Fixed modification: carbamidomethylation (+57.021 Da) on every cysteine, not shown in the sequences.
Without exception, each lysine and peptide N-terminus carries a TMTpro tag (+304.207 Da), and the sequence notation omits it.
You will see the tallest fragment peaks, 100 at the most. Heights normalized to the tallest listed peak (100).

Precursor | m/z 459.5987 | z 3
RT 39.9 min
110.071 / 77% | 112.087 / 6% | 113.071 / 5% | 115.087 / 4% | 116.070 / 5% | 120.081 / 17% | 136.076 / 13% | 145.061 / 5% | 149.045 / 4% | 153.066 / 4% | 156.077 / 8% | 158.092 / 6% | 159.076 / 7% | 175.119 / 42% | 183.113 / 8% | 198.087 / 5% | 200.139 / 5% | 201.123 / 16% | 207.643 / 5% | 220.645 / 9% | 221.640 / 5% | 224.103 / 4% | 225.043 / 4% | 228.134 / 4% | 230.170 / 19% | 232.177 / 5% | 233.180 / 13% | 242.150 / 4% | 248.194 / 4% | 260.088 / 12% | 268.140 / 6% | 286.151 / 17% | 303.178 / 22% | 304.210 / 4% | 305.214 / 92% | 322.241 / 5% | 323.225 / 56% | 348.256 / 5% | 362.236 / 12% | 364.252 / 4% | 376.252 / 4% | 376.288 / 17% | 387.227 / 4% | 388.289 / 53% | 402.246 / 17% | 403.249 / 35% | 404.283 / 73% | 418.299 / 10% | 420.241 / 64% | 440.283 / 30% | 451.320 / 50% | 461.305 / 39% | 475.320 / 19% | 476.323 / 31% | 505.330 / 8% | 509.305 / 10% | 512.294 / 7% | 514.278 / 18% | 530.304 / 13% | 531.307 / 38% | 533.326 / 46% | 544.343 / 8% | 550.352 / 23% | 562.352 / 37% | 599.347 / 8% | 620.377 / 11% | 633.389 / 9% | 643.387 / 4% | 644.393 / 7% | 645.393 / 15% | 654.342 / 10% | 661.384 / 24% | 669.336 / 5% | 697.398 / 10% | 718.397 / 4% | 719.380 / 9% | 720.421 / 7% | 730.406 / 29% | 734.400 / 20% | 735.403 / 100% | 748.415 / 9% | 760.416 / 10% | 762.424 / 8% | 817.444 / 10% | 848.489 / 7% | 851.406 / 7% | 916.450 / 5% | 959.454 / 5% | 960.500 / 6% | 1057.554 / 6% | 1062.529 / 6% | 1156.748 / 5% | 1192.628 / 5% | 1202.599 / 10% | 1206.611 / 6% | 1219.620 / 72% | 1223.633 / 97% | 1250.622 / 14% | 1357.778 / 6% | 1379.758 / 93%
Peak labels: 175.119 -> y1 +R, 303.178 -> y2 +Q, 402.246 -> y3 +V, 530.304 -> y4 +Q, 643.387 -> y5 +L, 404.283 -> b1 +V, 475.320 -> b2 +A, 562.352 -> b3 +S, 734.400 -> b5 +GD, 158.092 -> y1-NH3, 286.151 -> y2-NH3, 512.294 -> y4-H2O, 544.343 -> b3-H2O, 376.288 -> a1, 112.087 -> immonium R-NH3, 305.214 -> whole tag
Top hit: VASGDLQVQR - 0.99
Error: -0.1 ppm; Share of listed intensity explained: 21%; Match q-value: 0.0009; From protein: Immunoglobulin superfamily member 8 (Igsf8, A0A8I6ANQ3); Protein's organism: Rattus norvegicus; Order taken from the database: G4-D5

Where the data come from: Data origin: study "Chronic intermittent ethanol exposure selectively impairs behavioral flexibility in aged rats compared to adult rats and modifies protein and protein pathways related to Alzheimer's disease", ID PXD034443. Material from Rattus norvegicus was analysed. The sample: material: hippocampus; time: aged (70 weeks old at start); tmt mix: ethanol gavage and water gavage rats; fraction: 21. enzyme=trypsin. Note that the instrument was Q Exactive HF.